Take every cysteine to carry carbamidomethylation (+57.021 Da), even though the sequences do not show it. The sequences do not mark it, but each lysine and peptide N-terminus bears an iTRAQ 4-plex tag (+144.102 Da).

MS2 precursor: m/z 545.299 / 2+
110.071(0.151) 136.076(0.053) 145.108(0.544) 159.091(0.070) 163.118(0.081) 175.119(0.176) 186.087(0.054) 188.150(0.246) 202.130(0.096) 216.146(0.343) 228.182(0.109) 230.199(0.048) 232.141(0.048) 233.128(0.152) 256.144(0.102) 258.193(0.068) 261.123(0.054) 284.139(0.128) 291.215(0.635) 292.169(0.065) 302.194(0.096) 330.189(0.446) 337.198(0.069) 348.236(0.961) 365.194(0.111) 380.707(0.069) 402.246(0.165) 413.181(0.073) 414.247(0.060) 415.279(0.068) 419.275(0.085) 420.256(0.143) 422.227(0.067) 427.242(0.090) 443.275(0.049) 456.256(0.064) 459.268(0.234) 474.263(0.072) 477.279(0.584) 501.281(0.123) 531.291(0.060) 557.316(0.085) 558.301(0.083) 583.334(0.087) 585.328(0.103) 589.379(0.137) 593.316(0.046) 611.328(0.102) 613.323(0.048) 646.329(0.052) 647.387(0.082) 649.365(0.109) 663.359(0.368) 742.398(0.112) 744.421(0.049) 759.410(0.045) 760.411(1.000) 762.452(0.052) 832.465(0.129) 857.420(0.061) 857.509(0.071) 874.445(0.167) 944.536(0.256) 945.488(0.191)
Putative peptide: ANPWEGK
Assignment confidence: 99%
Other contenders: none in contention
Modifications: only the fixed ones | Formula: C44[13C]6H76N12[15N]2O13 | Calculated mass: 1088.5858 Da | Share of listed intensity explained: 62% | Protein: Aflatoxin B1 aldehyde reductase member 2 (Akr7a2, Q8CG76) | Protein positions: 114-120 | Species: Mus musculus | Order taken from the database: none
Annotation:
110.071(0.151) [unknown] 136.076(0.053) [unknown] 145.108(0.544) [cleaved tag] 159.091(0.070) [Imm-W] 163.118(0.081) [unknown] 175.119(0.176) [unknown] 186.087(0.054) [unknown] 188.150(0.246) [a1] 202.130(0.096) [unknown] 216.146(0.343) [b1] 228.182(0.109) [unknown] 230.199(0.048) [unknown] 232.141(0.048) [unknown] 233.128(0.152) [unknown] 256.144(0.102) [int(PW-CO)] 258.193(0.068) [unknown] 261.123(0.054) [unknown] 284.139(0.128) [int(PW)] 291.215(0.635) [y1] 292.169(0.065) [unknown] 302.194(0.096) [a2] 330.189(0.446) [b2] 337.198(0.069) [unknown] 348.236(0.961) [y2] 365.194(0.111) [unknown] 380.707(0.069) [y5^2+] 402.246(0.165) [unknown] 413.181(0.073) [int(PWE)] 414.247(0.060) [unknown] 415.279(0.068) [unknown] 419.275(0.085) [unknown] 420.256(0.143) [unknown] 422.227(0.067) [unknown] 427.242(0.090) [b3] 443.275(0.049) [unknown] 456.256(0.064) [unknown] 459.268(0.234) [y3-H2O] 474.263(0.072) [unknown] 477.279(0.584) [y3] 501.281(0.123) [unknown] 531.291(0.060) [unknown] 557.316(0.085) [unknown] 558.301(0.083) [unknown] 583.334(0.087) [unknown] 585.328(0.103) [a4] 589.379(0.137) [unknown] 593.316(0.046) [unknown] 611.328(0.102) [unknown] 613.323(0.048) [b4] 646.329(0.052) [y4-NH3] 647.387(0.082) [unknown] 649.365(0.109) [unknown] 663.359(0.368) [y4] 742.398(0.112) [y5-H2O] 744.421(0.049) [unknown] 759.410(0.045) [unknown] 760.411(1.000) [y5] 762.452(0.052) [unknown] 832.465(0.129) [unknown] 857.420(0.061) [y6-NH3] 857.509(0.071) [unknown] 874.445(0.167) [unknown] 944.536(0.256) [unknown] 945.488(0.191) [unknown]

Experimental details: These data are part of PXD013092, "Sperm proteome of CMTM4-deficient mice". Sample: Mus musculus. Sample details: material: sperm; itraq mix: Cmtm4 knockout and wild type. Digestion: trypsin. Instrument = Q Exactive.